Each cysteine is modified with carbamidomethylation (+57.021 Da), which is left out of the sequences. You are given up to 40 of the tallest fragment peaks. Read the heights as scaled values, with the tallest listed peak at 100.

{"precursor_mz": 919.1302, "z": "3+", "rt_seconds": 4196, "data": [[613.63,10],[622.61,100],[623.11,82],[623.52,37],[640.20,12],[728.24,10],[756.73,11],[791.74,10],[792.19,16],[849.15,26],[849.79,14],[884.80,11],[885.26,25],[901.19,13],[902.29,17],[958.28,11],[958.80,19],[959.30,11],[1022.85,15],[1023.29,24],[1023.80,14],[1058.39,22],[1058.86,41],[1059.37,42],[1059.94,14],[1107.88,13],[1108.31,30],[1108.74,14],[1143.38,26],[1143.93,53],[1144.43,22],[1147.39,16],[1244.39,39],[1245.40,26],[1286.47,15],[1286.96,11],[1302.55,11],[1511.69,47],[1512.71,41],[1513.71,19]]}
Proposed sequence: LADGLAVAEFADKPLPPEETSAGGSANK - 90%
Modifications: none | Formula: C120H191N31O43 | Intensity explained: 57% | Precursor neutral mass: 2754.369 Da | Order taken from the database: L1-A2, D3-L5, P14-L15, P17-E19, T20-K28
Identified fragments: 792.19 -> y9, 1147.39 -> y12, 1244.39 -> y13, 622.61 -> y13(2+), 728.24 -> y15(2+), 791.74 -> y16(2+), 849.15 -> y17(2+), 885.26 -> y18(2+), 958.80 -> y19(2+), 1023.29 -> y20(2+), 1058.86 -> y21(2+), 1108.31 -> y22(2+), 1143.93 -> y23(2+), 1286.47 -> y26(2+), 640.20 -> b7, 1511.69 -> b15, 756.73 -> b15(2+) or y23-18(3+), 1245.40 -> y13 M+1, 1512.71 -> b15 M+1

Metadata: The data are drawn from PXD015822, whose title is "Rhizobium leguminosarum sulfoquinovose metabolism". Organism(s): Rhizobium cf. leguminosarum. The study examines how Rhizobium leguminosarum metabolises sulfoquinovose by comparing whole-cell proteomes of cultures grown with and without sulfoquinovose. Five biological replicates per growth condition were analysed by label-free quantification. Conditions of this sample: material: whole cell lysate; treatment: sulfoquinovose. Digestion: trypsin. Fragmentation by CID; spectra measured on LTQ Orbitrap Elite. Low-resolution MS/MS; allow 0.5 m/z on fragment masses.